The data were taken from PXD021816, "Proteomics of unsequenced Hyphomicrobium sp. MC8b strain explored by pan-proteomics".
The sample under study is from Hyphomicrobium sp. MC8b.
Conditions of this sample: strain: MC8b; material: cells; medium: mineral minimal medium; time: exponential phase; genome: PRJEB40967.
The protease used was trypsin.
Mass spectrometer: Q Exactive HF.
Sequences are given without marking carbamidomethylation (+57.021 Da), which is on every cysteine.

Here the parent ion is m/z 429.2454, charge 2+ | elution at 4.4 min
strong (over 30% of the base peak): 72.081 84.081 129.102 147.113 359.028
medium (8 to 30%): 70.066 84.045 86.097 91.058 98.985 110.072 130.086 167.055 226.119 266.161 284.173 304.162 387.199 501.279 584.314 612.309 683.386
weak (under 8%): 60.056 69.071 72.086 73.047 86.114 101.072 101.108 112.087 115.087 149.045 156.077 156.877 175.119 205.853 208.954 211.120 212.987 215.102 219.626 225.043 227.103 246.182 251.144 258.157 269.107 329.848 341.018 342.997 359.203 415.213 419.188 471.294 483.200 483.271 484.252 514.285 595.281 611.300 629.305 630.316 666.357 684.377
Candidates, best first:
- RTEPQVK (98%)
Modified residues: none | Formula: C36H64N12O12 | Error: -0.5 ppm | Bond coverage: 5 of 6 | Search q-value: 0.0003 | Observed mass: 856.476 Da
Ions assigned: 70.066 (immonium P) | 72.081 (immonium V) | 84.045 (immonium E-H2O) | 84.081 (immonium K-NH3) | 101.072 (immonium Q) | 101.108 (immonium K) | 112.087 (immonium R-NH3) | 129.102 (y1-H2O) | 130.086 (y1-NH3) | 147.113 (y1) | 246.182 (y2) | 258.157 (b2) | 359.203 (a3) | 387.199 (b3) | 471.294 (y4) | 484.252 (b4) | 584.314 (a5) | 595.281 (b5-NH3) | 612.309 (b5)